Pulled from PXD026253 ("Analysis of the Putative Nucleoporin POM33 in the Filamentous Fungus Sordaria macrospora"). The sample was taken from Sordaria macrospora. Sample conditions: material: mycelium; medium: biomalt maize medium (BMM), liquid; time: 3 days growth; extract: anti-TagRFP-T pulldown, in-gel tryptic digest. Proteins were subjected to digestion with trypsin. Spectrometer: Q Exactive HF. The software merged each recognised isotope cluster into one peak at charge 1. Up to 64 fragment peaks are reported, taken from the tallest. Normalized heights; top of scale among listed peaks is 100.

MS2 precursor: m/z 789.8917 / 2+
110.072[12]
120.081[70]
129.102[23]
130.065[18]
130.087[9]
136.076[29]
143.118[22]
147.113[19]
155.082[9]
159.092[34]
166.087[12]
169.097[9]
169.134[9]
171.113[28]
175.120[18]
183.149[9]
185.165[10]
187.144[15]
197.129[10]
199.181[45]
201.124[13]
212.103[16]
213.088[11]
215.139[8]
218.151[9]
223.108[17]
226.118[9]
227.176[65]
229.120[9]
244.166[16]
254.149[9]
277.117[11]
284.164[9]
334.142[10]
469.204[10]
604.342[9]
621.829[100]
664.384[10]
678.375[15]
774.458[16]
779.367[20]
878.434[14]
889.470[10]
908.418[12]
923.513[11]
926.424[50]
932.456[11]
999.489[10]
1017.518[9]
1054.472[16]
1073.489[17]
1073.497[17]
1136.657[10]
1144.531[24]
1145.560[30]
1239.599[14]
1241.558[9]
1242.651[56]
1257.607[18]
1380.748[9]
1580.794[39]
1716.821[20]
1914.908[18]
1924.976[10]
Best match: AHASTLDTEFALVGF
P(correct): 90%
Mods: none
Formula: C72H107N17O23
Monoisotopic mass: 1577.7726 Da
Cleavages seen: 6 of 14
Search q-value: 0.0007
Species: Sordaria macrospora
Termini: one end was not made by the enzyme
Order taken from the database: A1-E9
Peaks accounted for: 120.081 is F immonium | 926.424 is b9 | 1144.531 is b11 | 779.367 is b8-H2O | 1257.607 is b12 | 1073.489 is b10 | 223.108 is y2 | 1239.599 is b12-H2O | 166.087 is y1 | 908.418 is b9-H2O | 110.072 is H immonium